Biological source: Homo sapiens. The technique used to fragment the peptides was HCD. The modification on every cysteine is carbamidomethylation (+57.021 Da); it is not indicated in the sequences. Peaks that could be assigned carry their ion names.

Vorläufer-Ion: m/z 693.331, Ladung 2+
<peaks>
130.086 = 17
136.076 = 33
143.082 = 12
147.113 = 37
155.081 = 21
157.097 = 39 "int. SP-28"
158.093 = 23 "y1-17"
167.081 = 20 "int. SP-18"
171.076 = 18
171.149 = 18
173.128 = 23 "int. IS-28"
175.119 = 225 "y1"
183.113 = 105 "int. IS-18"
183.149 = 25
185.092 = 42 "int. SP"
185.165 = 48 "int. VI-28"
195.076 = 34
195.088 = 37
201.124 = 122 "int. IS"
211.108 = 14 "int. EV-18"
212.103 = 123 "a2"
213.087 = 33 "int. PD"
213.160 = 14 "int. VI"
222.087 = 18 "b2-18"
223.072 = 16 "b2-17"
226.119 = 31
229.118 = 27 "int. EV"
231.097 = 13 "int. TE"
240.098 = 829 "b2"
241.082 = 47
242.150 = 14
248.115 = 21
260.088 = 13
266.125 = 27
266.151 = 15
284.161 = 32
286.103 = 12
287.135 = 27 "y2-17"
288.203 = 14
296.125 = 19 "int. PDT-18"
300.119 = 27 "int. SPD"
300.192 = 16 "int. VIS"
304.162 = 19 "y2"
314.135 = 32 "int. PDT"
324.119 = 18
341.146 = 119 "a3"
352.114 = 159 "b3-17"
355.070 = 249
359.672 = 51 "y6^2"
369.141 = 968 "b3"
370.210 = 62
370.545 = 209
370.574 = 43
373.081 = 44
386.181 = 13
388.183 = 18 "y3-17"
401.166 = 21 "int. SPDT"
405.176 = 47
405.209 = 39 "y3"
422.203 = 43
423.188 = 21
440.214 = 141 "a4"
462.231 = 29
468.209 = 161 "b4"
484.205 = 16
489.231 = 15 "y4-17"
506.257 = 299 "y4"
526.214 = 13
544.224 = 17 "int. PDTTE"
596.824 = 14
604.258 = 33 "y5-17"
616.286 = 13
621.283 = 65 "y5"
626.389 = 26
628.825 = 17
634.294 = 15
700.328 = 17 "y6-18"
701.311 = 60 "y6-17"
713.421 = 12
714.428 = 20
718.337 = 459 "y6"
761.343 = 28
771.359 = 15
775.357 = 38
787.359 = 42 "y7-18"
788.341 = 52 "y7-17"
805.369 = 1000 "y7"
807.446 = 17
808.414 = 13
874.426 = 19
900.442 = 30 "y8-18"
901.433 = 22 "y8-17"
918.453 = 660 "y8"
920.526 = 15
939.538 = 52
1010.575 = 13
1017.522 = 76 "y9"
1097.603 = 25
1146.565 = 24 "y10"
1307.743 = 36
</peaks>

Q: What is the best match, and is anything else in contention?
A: (pyro)-QQEVISPDTTER (secure)

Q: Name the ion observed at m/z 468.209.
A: At m/z 468.209 the ion is b4, which denotes the first 4 residues (QQEV), charge 1+.

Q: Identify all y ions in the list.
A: y1, y2, y3, y4, y5, y6, y7, y8, y9 and y10.

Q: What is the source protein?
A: Collagen alpha-2(VI) chain (COL6A2, P12110), residues 22 to 33.